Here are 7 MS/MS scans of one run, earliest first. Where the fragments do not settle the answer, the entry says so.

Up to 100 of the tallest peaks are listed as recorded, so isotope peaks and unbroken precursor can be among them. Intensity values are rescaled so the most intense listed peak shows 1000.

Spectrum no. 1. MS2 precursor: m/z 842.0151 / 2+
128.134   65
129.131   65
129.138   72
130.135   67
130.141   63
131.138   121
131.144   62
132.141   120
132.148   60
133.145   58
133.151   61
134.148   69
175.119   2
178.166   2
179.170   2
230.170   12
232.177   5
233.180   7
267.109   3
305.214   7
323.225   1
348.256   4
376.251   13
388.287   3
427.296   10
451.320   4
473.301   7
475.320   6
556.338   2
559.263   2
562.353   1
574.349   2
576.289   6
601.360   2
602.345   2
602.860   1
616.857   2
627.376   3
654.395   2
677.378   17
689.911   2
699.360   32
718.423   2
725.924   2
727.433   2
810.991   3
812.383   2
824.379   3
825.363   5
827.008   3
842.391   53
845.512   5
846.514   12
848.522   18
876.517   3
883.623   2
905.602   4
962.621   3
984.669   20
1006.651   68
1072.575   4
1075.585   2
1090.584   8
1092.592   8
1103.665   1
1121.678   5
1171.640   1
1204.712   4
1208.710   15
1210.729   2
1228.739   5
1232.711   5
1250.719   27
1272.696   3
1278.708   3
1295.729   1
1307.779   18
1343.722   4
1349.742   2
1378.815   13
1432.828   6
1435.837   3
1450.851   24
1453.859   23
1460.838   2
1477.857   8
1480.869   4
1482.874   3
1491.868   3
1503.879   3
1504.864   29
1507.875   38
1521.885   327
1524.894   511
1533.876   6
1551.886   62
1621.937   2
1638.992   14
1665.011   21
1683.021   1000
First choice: [TMTpro]-AVSDTK[TMTpro]K[TMTpro] and a sodium ion in place of a proton (+21.982 Da), position not fixed by the fragments (0.40)
Explained peaks:
451.320	y1
883.623	y2
984.669	y3
1121.678	y4
1208.710	y5
1307.779	y6
654.395	y6++
376.251	b1
475.320	b2
562.353	b3
699.360	b4
1232.711	b6
616.857	b6++
1103.665	y4-H2O
348.256	a1
1204.712	a6
1683.021	parent
305.214	intact tag
128.134	tag reporter
129.131	tag reporter
129.138	tag reporter
130.135	tag reporter
130.141	tag reporter
131.138	tag reporter
131.144	tag reporter
132.141	tag reporter
132.148	tag reporter
133.145	tag reporter
133.151	tag reporter
134.148	tag reporter

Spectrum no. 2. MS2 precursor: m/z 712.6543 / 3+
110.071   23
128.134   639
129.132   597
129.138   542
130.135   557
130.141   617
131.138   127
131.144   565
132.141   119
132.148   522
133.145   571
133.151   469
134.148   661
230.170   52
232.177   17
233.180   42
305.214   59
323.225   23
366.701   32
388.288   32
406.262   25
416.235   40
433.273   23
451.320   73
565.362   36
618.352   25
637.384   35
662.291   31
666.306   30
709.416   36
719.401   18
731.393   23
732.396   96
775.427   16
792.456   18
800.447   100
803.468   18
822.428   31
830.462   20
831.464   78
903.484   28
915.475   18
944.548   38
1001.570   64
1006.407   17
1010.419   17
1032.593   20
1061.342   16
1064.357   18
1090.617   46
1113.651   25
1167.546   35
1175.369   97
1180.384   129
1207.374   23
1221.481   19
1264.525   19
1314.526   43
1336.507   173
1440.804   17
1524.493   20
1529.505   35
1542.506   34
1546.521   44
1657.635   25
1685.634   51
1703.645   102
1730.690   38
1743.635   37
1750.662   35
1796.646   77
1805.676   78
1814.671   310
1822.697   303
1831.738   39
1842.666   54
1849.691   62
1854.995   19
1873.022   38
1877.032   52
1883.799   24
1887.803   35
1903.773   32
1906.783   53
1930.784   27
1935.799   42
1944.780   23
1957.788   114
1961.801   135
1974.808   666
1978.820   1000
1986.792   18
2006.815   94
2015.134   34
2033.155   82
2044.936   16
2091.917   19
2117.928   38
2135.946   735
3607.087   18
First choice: [TMTpro]-TC[Carbamidomethyl]NC[Carbamidomethyl]ETEDYGEK[TMTpro] with a sodium ion in place of a proton (+21.982 Da); the site is not settled (0.40)
Explained peaks:
451.320	y1
637.384	y3
800.447	y4
915.475	y5
1167.546	y7
1730.690	y11
406.262	b1
1221.481	b7
1336.507	b8
1685.634	b11
1657.635	a11
2135.946	parent
305.214	intact tag
128.134	tag reporter
129.132	tag reporter
129.138	tag reporter
130.135	tag reporter
130.141	tag reporter
131.138	tag reporter
131.144	tag reporter
132.141	tag reporter
132.148	tag reporter
133.145	tag reporter
133.151	tag reporter
134.148	tag reporter

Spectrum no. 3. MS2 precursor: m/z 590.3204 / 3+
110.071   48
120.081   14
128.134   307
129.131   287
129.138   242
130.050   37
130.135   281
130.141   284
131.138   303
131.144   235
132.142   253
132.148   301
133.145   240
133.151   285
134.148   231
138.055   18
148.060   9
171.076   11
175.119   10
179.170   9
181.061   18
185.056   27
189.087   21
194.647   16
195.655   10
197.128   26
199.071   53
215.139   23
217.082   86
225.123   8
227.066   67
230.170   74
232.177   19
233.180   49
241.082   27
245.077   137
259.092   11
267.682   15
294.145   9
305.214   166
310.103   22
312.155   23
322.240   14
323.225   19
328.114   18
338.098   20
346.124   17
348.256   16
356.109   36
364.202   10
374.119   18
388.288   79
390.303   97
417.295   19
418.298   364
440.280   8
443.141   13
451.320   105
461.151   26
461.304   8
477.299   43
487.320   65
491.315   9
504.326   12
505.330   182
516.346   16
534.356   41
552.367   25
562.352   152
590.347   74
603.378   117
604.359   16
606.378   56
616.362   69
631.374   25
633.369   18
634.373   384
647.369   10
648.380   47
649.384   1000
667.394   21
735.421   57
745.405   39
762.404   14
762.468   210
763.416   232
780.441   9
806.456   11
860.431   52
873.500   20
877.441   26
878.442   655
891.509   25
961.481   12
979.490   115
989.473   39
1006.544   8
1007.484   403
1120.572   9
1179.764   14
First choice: unidentified

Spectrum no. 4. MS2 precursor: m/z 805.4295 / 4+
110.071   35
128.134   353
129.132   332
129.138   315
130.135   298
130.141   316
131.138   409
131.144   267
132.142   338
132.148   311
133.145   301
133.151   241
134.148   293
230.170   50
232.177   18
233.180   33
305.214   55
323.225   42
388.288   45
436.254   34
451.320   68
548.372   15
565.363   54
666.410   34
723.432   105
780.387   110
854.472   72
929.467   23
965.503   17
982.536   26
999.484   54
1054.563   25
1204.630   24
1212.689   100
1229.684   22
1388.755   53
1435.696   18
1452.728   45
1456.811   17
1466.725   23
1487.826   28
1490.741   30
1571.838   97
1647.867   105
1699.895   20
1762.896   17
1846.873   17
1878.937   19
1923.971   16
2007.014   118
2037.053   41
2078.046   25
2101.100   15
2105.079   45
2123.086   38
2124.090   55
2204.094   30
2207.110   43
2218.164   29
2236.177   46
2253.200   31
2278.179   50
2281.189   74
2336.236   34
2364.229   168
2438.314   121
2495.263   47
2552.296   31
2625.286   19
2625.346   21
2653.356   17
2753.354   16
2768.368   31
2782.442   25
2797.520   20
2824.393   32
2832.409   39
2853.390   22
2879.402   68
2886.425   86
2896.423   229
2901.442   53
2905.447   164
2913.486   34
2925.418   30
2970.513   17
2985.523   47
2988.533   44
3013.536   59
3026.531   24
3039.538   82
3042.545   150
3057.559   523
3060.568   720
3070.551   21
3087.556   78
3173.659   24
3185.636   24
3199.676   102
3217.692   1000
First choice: none found

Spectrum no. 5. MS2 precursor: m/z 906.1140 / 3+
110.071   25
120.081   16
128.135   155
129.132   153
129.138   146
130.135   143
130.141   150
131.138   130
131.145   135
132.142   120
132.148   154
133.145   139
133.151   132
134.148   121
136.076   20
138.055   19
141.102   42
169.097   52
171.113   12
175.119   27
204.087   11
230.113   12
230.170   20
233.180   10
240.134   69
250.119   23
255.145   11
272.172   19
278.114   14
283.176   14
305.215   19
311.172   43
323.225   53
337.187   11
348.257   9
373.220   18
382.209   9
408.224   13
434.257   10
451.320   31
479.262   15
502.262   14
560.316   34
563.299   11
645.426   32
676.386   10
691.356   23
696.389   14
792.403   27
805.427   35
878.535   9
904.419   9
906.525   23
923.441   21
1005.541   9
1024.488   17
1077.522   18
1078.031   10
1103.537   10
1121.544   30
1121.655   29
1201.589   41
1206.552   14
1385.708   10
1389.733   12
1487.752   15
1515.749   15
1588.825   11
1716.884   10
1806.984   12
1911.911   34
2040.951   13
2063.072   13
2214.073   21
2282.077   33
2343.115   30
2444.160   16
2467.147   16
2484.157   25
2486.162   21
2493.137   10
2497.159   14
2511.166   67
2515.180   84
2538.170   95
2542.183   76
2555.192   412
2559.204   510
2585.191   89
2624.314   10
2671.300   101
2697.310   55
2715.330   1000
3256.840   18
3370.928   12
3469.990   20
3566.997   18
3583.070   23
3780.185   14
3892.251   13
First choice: unidentified

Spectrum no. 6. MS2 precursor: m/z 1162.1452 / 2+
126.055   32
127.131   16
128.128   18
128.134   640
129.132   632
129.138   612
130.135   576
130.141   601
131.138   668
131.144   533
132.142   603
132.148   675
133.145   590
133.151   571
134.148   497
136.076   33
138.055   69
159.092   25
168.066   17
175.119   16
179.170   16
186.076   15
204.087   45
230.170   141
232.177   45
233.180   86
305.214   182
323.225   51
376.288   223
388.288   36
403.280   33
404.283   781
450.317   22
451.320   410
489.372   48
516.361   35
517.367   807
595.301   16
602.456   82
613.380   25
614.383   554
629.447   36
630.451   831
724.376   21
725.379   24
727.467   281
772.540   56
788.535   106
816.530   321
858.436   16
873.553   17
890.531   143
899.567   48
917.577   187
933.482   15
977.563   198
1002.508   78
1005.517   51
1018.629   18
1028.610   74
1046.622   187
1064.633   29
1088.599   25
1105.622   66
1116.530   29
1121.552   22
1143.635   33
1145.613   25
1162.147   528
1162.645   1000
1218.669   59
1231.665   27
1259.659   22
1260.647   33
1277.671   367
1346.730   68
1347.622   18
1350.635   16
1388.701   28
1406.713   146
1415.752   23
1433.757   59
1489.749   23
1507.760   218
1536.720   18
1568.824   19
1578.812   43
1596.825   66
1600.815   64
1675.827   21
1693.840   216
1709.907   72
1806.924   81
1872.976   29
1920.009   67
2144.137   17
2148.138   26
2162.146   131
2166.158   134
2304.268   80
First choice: [TMTpro]-VIIWTEN[Deamidated]GQSYIYK[TMTpro] (0.90)
Chemical formula: C97[13C]14H169N19[15N]4O30 | Intensity explained: 91% | Species: Rattus norvegicus | Residues the ladder does not order: N7-G8
Explained peaks:
451.320	y1
614.383	y2
727.467	y3
890.531	y4
977.563	y5
1105.622	y6
1277.671	y8
1406.713	y9
1507.760	y10
1693.840	y11
1806.924	y12
1920.009	y13
404.283	b1
517.367	b2
630.451	b3
816.530	b4
917.577	b5
1046.622	b6
1218.669	b8
1346.730	b9
1433.757	b10
1596.825	b11
1709.907	b12
1872.976	b13
1088.599	y6-NH3
1145.613	y7-NH3
1259.659	y8-H2O
1260.647	y8-NH3
1388.701	y9-H2O
1489.749	y10-H2O
1675.827	y11-H2O
899.567	b5-H2O
1028.610	b6-H2O
1143.635	b7-H2O
1415.752	b10-H2O
1578.812	b11-H2O
376.288	a1
489.372	a2
602.456	a3
788.535	a4
1018.629	a6
1568.824	a11
1162.147	parent++
136.076	Imm-Y
159.092	Imm-W
305.214	intact tag
127.131	tag reporter
128.128	tag reporter
128.134	tag reporter
129.132	tag reporter
129.138	tag reporter
130.135	tag reporter
130.141	tag reporter
131.138	tag reporter
131.144	tag reporter
132.142	tag reporter
132.148	tag reporter
133.145	tag reporter
133.151	tag reporter
134.148	tag reporter
1162.645	parent++ 13C

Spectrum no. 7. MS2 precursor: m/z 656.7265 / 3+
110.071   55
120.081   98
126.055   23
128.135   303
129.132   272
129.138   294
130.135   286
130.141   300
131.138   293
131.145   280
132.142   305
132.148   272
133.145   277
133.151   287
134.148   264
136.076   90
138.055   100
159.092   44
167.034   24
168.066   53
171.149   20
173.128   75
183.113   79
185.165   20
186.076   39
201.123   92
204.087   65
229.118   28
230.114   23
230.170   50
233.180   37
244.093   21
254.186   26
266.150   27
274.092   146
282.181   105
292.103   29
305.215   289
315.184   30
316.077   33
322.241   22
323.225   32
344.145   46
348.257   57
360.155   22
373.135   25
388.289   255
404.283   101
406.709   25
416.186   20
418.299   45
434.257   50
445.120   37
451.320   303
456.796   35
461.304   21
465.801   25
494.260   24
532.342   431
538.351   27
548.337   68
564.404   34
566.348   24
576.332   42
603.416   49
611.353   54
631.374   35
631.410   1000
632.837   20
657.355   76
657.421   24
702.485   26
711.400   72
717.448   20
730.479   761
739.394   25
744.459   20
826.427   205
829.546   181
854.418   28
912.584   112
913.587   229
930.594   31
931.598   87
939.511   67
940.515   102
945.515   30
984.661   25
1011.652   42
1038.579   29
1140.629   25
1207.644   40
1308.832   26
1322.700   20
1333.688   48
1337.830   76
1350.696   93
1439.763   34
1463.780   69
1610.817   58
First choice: no reliable match

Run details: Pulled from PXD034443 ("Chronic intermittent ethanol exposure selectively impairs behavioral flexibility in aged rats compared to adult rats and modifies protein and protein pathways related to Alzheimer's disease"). This one is from Rattus norvegicus. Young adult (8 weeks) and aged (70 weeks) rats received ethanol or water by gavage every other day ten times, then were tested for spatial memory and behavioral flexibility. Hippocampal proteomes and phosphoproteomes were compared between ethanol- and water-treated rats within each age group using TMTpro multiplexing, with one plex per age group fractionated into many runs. Sample conditions: material: hippocampus; time: aged (70 weeks old at start); tmt mix: ethanol gavage and water gavage rats; fraction: 10. Peptides were generated by digestion with trypsin. Measured on Q Exactive HF.